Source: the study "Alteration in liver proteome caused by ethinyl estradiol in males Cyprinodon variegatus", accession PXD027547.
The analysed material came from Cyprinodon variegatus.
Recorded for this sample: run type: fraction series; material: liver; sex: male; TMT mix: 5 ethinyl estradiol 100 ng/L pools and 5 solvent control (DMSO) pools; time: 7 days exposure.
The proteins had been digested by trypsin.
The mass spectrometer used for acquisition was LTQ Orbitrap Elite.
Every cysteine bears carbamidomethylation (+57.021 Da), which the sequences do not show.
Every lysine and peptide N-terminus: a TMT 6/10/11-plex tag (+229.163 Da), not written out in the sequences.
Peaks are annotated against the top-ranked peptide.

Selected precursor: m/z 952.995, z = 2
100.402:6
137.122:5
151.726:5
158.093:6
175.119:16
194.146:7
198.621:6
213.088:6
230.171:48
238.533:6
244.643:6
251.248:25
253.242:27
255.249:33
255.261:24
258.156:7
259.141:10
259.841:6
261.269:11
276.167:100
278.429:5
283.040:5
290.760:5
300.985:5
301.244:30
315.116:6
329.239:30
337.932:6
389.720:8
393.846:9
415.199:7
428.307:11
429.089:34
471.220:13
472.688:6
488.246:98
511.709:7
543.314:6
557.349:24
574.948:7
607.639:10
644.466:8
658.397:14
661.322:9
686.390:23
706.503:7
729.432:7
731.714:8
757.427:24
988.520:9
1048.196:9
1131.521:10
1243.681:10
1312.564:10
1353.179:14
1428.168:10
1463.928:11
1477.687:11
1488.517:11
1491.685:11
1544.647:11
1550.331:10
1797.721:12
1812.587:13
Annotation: 175.119: y1, 276.167: y2, 488.246: y4, 1477.687: y13, 329.239: b1, 428.307: b2, 557.349: b3, 686.390: b4, 757.427: b5, 158.093: y1-NH3, 258.156: y2-H2O, 259.141: y2-NH3, 471.220: y4-NH3, 1131.521: y10-NH3, 301.244: a1, 658.397: a4, 729.432: a5, 213.088: int(DP), 661.322: int(PSTFLD), 230.171: tag ion
Best match: VVEEAPSTFLDPDTR
How sure: 0.99
Modifications: only the fixed ones
Elemental formula: C81[13C]4H134N19[15N]O29
Intensity explained: 52%
Observed mass: 1903.975 Da
Order taken from the database: P6-D11, P12-D13